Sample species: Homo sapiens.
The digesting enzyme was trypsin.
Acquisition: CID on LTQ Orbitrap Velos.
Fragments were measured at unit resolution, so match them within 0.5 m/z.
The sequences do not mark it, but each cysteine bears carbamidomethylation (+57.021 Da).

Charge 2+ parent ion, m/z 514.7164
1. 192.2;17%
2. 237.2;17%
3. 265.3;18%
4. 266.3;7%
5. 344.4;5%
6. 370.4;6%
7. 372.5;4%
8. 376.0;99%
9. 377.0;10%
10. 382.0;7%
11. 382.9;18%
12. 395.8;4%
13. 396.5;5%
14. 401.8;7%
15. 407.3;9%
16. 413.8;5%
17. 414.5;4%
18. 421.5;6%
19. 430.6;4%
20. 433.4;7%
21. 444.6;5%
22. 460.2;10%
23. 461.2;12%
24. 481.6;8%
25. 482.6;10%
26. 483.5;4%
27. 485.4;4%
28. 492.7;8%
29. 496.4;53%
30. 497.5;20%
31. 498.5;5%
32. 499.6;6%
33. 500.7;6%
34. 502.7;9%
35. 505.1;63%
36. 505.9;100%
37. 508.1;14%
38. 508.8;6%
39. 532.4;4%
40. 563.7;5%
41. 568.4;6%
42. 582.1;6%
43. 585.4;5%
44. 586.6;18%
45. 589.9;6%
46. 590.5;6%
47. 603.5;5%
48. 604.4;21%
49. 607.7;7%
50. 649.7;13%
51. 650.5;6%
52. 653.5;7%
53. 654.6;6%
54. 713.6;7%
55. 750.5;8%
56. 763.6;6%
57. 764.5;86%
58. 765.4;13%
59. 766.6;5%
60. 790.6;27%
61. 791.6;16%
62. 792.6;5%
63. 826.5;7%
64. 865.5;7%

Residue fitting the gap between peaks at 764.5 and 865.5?
gap=101.0; residue=threonine (T); residue mass=101.0

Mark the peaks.
y3 +CGK[+6.0201]	370.4
y5 +SF	604.4
y6 +C	764.5
y6²⁺	382.9
y7 +T	865.5
b2 +YT	265.3
y2-H2O	192.2
b3-H2O	407.3
a2	237.2
precursor-H2O²⁺	505.9
y6 M+1	765.4

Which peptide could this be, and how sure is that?
YTCSFCGK[+6.0201] (confidence 0.95)

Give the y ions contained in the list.
y3, y5, y6 and y7.

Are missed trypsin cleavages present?
The peptide contains none.

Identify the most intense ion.
m/z 505.9 is identified as precursor-H2O²⁺, representing the whole peptide after loss of water.

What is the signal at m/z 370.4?
At m/z 370.4: y3, corresponding to the last 3 residues (CGK), charge 1+.